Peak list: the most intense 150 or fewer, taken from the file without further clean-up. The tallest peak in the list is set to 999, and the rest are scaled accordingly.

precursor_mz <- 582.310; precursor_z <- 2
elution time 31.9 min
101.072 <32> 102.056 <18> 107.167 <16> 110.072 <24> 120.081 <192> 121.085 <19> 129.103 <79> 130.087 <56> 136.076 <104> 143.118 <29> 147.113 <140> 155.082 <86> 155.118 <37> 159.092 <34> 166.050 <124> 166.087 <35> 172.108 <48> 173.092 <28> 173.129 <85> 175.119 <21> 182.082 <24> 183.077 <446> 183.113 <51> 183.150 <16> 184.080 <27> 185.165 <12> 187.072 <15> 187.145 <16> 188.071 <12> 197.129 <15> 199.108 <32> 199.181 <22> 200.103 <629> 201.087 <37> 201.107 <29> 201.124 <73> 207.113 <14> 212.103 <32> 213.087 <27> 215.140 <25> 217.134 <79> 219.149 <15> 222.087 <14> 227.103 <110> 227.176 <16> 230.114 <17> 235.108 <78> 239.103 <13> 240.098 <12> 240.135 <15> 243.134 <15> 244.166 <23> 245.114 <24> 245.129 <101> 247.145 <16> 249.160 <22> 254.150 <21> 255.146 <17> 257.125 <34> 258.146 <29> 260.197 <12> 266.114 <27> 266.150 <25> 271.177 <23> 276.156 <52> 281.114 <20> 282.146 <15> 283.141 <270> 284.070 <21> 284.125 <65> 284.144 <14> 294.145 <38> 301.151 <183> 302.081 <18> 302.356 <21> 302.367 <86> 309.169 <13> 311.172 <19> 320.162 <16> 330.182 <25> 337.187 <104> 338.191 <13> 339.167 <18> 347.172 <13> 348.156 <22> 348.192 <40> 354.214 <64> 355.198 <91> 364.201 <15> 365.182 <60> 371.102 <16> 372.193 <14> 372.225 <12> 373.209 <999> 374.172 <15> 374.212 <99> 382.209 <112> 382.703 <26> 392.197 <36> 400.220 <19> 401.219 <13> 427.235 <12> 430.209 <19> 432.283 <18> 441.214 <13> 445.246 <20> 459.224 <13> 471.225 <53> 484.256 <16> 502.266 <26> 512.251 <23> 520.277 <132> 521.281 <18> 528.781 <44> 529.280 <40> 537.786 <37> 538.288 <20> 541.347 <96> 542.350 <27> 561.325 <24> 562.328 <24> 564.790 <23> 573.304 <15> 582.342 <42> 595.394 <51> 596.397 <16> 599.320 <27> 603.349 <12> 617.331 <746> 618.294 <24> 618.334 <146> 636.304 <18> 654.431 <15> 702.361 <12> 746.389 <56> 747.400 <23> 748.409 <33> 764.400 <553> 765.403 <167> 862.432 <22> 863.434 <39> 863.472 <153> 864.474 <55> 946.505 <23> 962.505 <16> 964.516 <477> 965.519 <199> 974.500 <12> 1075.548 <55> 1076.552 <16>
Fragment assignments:
* 101.072 = imm. Q
* 102.056 = imm. E
* 120.081 = imm. F
* 121.085 = imm. F isotope
* 129.103 = y1-H2O
* 130.087 = y1-NH3
* 147.113 = y1
* 172.108 = a2
* 173.129 = int(TV-CO)
* 183.077 = b2-NH3
* 183.113 = int(TV-H2O)
* 184.080 = b2-NH3 isotope
* 199.108 = int(PE-CO)
* 200.103 = b2
* 201.107 = b2 isotope
* 201.124 = int(TV)
* 212.103 = int(QT-H2O)
* 217.134 = int(FP-CO)
* 219.149 = int(VF-CO)
* 227.103 = int(PE)
* 230.114 = int(QT)
* 245.129 = int(FP)
* 247.145 = int(VF)
* 258.146 = y2-H2O
* 276.156 = y2
* 283.141 = b3-H2O
* 284.125 = b3-NH3
* 284.144 = b3-H2O isotope
* 301.151 = b3
* 309.169 = y5++
* 330.182 = int(TVF-H2O)
* 348.192 = int(TVF)
* 355.198 = y3-H2O
* 372.225 = a4
* 373.209 = y3
* 374.172 = int(FPE)
* 374.212 = y3 isotope
* 382.209 = b4-H2O
* 382.703 = y6++
* 392.197 = int(FPF)
* 400.220 = b4
* 445.246 = int(TVFP)
* 471.225 = int(PFPE)
* 502.266 = y4-H2O
* 520.277 = y4
* 521.281 = y4 isotope
* 537.786 = y9-H2O++
* 538.288 = y9-H2O++ isotope
* 573.304 = precursor-H2O++
* 599.320 = y5-H2O
* 617.331 = y5
* 618.334 = y5 isotope
* 746.389 = y6-H2O
* 764.400 = y6
* 765.403 = y6 isotope
* 863.472 = y7
* 864.474 = y7 isotope
* 946.505 = y8-H2O
* 964.516 = y8
* 965.519 = y8 isotope
* 1075.548 = y9-NH3
* 1076.552 = y9-NH3 isotope
Suggested sequence: AQTVFPFPEK, probability 99%
PTMs: none; Chemical formula: C56H82N12O15; Share of listed intensity explained: 75%; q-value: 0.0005; Precursor neutral mass: 1162.605 Da; Cleavage: one end was not made by the enzyme; Residues the ladder does not order: A1-Q2

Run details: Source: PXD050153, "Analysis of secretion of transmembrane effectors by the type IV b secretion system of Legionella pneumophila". Organism of origin: Legionella pneumophila. The peptides come from proteins digested with trypsin. The instrument in this experiment was Q Exactive; ions were fragmented by HCD.